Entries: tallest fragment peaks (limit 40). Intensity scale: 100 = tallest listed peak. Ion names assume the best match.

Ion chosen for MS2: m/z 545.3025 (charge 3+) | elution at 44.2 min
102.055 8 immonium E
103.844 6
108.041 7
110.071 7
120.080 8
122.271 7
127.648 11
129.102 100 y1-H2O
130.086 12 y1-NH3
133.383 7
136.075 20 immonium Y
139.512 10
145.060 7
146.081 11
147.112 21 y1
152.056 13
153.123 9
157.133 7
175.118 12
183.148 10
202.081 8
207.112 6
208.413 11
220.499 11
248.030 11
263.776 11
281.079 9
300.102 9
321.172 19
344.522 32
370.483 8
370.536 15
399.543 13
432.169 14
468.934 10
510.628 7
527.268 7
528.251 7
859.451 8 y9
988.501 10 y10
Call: KVYAAIEAGDKAAAQK
Estimated confidence: 60%
Precursor neutral mass: 1632.886 Da

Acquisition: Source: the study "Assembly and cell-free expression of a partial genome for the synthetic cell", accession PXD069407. Sample details: material: cell-free expression reaction (PURE system); time: 16 h at 37 °C; extract: tryptic digest. The proteins had been digested by trypsin. The spectra were recorded on Q Exactive.